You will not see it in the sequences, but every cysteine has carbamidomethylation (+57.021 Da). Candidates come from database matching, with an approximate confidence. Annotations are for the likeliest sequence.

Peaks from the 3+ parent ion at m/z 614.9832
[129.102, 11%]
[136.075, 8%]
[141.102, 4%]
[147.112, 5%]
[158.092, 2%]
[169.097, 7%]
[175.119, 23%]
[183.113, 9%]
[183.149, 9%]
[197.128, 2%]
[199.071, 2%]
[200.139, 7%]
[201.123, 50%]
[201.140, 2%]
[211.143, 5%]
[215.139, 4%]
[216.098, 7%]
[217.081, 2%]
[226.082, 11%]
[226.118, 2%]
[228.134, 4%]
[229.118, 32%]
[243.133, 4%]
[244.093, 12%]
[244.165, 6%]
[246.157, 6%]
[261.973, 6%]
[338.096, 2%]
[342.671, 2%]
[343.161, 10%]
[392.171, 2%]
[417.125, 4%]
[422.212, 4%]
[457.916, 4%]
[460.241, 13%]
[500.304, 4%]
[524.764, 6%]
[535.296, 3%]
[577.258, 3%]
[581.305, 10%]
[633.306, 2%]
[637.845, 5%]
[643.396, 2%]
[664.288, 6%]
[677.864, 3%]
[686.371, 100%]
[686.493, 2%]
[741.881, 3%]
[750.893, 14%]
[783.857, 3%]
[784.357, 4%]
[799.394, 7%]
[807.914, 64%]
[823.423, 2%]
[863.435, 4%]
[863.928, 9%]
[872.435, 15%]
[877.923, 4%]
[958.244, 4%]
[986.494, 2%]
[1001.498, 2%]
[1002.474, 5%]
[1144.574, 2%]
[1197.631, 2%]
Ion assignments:
y_1+	175.12
y_8++	460.24
y_9++	524.76
y_10++	581.31
y_11++	637.85
y_12++	686.37
y_13++	750.89
y_14++	807.91
y_15++	872.44
b_2+	229.12
b_3+	343.16
y_1-NH3+	158.09
y_10-NH3+	1144.57
y_12-NH3++	677.86
y_13-H2O++	741.88
y_14-NH3++	799.39
y_15-H2O++	863.44
y_15-NH3++	863.93
a_2+	201.12
internal PI-CO	183.15
internal PI	211.14
internal LE-CO	215.14
internal GSA	216.10
internal EN-H2O	226.08
internal LE	243.13
internal EN	244.09
Match: VENEPILEFRPGSAER
Chance of being right: 0.99
Mods: none
Molecular formula: C80H127N23O27
Calculated monoisotopic mass: 1841.9272 Da
Mass error: +0.3 ppm
Cleavages seen: 9 of 15
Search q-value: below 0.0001
Protein: Multifunctional fusion protein (TRIADDRAFT_26837, B3S075)
Location: 2-17
Observed mass: 1841.928 Da

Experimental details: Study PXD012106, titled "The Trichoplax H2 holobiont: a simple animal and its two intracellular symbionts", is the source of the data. The sample was sourced from Trichoplax sp. H2. The sample: material: whole animals. Cleaved with trypsin. The mass spectrometer used was Q Exactive, with HCD as the fragmentation method.